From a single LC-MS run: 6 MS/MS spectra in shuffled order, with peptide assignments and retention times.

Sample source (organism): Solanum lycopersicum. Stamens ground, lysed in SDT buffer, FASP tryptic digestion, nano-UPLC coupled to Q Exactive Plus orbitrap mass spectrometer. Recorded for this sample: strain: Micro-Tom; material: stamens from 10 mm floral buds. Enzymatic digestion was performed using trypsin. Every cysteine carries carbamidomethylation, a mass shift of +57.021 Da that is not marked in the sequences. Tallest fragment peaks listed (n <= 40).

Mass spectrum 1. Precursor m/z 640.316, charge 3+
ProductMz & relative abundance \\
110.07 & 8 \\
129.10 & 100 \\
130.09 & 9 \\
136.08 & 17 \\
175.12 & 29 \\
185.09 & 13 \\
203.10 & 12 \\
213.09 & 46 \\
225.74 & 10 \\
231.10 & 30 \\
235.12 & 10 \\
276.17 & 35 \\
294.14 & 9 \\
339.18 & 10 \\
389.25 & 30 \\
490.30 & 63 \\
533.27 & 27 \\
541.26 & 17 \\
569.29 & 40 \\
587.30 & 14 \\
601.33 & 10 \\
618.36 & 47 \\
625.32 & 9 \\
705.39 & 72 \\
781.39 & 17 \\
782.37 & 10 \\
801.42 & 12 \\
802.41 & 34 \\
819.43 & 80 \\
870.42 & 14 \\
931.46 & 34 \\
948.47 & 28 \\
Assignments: 175.12 (y1+ +R), 276.17 (y2+ +T), 389.25 (y3+ +L), 490.30 (y4+ +T), 618.36 (y5+ +Q), 705.39 (y6+ +S), 819.43 (y7+ +N), 948.47 (y8+ +E), 231.10 (b2+ +ET), 587.30 (b5+ +VKE), 870.42 (b8+ +PDA), 601.33 (y5-NH3+), 801.42 (y7-H2O+), 802.41 (y7-NH3+), 931.46 (y8-NH3+), 213.09 (b2-H2O+), 569.29 (b5-H2O+), 203.10 (a2+)
Possible sequences:
1) ETVKEPDATENSQTLTR (prob. 99%)
RT (min): 34.7

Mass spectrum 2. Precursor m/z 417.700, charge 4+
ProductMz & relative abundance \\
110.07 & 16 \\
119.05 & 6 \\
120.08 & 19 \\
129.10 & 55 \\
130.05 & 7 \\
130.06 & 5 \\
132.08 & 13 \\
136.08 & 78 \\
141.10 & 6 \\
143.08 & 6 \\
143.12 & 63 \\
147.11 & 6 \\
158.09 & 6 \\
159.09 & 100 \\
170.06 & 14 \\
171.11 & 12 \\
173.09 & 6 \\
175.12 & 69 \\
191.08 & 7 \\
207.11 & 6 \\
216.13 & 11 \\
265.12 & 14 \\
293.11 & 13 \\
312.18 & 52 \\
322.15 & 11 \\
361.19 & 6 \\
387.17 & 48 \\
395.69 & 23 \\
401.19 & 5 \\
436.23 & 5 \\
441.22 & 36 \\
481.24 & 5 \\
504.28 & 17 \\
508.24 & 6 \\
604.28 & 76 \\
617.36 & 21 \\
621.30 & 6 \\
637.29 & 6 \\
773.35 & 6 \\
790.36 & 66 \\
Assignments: 175.12 (y1+ +R), 312.18 (y2+ +H), 441.22 (y3+ +E), 604.28 (y4+ +Y), 790.36 (y5+ +W), 395.69 (y5++), 216.13 (b2+ +SK), 508.24 (b4+ +YE), 637.29 (b5+ +E), 158.09 (y1-NH3+), 773.35 (y5-NH3+), 387.17 (y5-NH3++), 361.19 (b3-H2O+), 143.12 (internal GI-CO), 171.11 (internal GI), 265.12 (internal YE-CO), 293.11 (internal YE), 110.07 (H immonium), 136.08 (Y immonium), 159.09 (W immonium)
Possible sequences:
1) SKYEEAGIWYEHR (prob. 99%)
RT (min): 47.2

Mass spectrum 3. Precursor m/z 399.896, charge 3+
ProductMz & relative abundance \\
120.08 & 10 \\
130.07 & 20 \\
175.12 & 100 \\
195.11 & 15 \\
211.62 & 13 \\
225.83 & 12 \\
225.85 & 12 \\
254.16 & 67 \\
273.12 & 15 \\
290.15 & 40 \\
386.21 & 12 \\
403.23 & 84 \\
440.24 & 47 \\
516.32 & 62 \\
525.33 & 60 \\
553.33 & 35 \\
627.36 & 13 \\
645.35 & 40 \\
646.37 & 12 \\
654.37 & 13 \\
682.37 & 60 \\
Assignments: 175.12 (y1+ +R), 290.15 (y2+ +D), 403.23 (y3+ +L), 516.32 (y4+ +L), 645.35 (y5+ +E), 254.16 (b2+ +RP), 440.24 (b3+ +W), 553.33 (b4+ +L), 682.37 (b5+ +E), 273.12 (y2-NH3+), 386.21 (y3-NH3+), 627.36 (y5-H2O+), 211.62 (b3-H2O++), 525.33 (a4+), 654.37 (a5+)
Possible sequences:
1) RPWLELLDR (prob. 99%)
RT (min): 77.6

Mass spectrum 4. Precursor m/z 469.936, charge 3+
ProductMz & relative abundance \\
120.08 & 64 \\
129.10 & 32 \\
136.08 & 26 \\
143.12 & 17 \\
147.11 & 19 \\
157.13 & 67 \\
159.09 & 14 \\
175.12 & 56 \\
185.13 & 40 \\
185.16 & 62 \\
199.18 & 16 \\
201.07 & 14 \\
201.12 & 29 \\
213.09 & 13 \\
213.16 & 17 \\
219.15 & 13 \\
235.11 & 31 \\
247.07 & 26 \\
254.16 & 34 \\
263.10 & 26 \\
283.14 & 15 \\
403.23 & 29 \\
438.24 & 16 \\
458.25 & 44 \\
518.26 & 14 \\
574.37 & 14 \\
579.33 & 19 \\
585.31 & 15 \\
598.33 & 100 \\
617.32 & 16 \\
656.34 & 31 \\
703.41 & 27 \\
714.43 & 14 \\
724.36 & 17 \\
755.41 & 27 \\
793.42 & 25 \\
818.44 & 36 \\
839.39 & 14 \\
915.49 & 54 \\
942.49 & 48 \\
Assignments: 175.12 (y1+ +R), 403.23 (y3+ +VE), 518.26 (y4+ +D), 617.32 (y5+ +V), 942.49 (y8+ +PID), 598.33 (y10++ +PR), 213.16 (b2+ +VL), 185.16 (a2+), 579.33 (internal PRPID)
Possible sequences:
1) VLPRPIDVDVER (prob. 99%)
RT (min): 57.0

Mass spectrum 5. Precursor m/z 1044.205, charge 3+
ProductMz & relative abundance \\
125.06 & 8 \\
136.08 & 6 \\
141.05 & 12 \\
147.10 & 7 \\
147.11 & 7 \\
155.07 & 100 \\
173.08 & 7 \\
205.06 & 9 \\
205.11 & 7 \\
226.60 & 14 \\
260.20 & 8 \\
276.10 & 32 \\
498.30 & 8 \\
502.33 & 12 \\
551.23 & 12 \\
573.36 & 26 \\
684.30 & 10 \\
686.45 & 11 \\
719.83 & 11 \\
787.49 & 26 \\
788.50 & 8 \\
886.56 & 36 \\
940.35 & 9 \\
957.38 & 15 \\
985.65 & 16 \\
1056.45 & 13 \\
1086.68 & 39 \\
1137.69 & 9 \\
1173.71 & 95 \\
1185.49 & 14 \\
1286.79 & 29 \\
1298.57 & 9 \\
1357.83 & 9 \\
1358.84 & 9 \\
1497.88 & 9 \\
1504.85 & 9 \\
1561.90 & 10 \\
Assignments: 147.11 (y1+ +K), 260.20 (y2+ +L), 502.33 (y4+ +EI), 573.36 (y5+ +A), 686.45 (y6+ +I), 787.49 (y7+ +T), 886.56 (y8+ +V), 1086.68 (y10+ +TV), 1173.71 (y11+ +S), 1286.79 (y12+ +I), 1357.83 (y13+ +A), 1561.90 (y15+ +GM(+15.99)), 551.23 (b4+), 957.38 (b7+ +YNE), 1056.45 (b8+ +V), 1185.49 (b9+ +E), 1298.57 (b10+ +L), 940.35 (b7-NH3+), 205.06 (internal GM(+15.99)), 276.10 (internal GM(+15.99)A), 136.08 (Y immonium), 1358.84 (y13+ M+1)
Possible sequences:
1) YMQQYNEVELSALGM(+15.99)AISTVVTIAEILK (prob. 99%)
RT (min): 114.6

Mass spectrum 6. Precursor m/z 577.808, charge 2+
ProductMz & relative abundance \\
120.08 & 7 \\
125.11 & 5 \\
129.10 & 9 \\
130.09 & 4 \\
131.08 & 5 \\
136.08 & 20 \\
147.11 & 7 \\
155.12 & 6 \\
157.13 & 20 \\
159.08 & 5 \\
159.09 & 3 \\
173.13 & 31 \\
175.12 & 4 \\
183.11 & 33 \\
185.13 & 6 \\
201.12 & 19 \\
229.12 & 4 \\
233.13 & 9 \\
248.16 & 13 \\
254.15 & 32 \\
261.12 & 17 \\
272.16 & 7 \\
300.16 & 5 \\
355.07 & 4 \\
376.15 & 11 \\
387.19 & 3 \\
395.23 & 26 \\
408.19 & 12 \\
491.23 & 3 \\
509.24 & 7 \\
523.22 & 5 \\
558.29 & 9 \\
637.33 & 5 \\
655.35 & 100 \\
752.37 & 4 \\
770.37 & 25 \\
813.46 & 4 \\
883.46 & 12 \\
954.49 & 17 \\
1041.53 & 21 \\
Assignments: 147.11 (y1+ +K), 248.16 (y2+ +T), 395.23 (y3+ +F), 558.29 (y4+ +Y), 655.35 (y5+ +P), 770.37 (y6+ +D), 883.46 (y7+ +I), 954.49 (y8+ +A), 1041.53 (y9+ +S), 201.12 (b2+ +LS), 272.16 (b3+ +A), 129.10 (y1-H2O+), 130.09 (y1-NH3+), 637.33 (y5-H2O+), 752.37 (y6-H2O+), 183.11 (b2-H2O+), 254.15 (b3-H2O+), 173.13 (a2+), 131.08 (internal SA-CO), 157.13 (internal AI-CO), 159.08 (internal SA), 185.13 (internal AI), 229.12 (internal ID), 233.13 (internal PY-CO), 261.12 (internal PY), 300.16 (internal AID), 376.15 (internal DPY), 387.19 (internal SAID), 408.19 (internal PYF), 509.24 (internal PYFT), 120.08 (F immonium), 136.08 (Y immonium)
Possible sequences:
1) LSAIDPYFTK (prob. 99%)
RT (min): 65.2